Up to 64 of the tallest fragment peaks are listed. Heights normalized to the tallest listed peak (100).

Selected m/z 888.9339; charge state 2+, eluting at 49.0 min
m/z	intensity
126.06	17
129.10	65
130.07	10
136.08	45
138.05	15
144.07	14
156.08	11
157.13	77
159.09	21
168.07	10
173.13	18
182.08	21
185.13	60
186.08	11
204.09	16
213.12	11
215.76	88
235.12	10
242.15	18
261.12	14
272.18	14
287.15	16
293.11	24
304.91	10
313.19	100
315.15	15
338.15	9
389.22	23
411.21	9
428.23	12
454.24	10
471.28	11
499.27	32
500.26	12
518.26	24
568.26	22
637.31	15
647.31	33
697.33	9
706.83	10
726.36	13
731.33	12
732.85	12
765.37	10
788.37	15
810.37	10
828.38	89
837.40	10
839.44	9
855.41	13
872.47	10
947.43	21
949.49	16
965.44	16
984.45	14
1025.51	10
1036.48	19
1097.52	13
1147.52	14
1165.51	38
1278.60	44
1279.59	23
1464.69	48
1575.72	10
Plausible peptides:
1) ALQWIEAHPYKEEY | 99%
Precursor mass error: +0.8 ppm
Neutral mass: 1775.853 Da
Fragment ions:
182.08 → y1
568.26 → y4
731.33 → y5
828.38 → y6
965.44 → y7
1036.48 → y8
1165.51 → y9
1278.60 → y10
1464.69 → y11
732.85 → y11(2+)
185.13 → b2
313.19 → b3
499.27 → b4
949.49 → b8
293.11 → y2-H2O
810.37 → y6-H2O
947.43 → y7-H2O
1147.52 → y9-H2O
1575.72 → y12-NH3
788.37 → y12-NH3(2+)
157.13 → a2
471.28 → a4
235.12 → int. HP
242.15 → int. LQ
261.12 → int. PY
287.15 → int. QW-CO
315.15 → int. QW
338.15 → int. EAH
389.22 → int. PYK
428.23 → int. LQW
518.26 → int. PYKE
647.31 → int. PYKEE
136.08 → imm Y
159.09 → imm W

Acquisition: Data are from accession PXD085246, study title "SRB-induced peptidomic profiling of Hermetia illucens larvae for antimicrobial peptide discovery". Sample from Hermetia illucens. Sample details: material: whole larvae; time: fifth-instar larvae, 24 h after challenge; treatment: untreated control; extract: 8 M urea lysate, ultrafiltration filtrate (peptides). The peptides were measured without protease digestion. Recorded with HCD fragmentation (instrument: Q Exactive HF-X).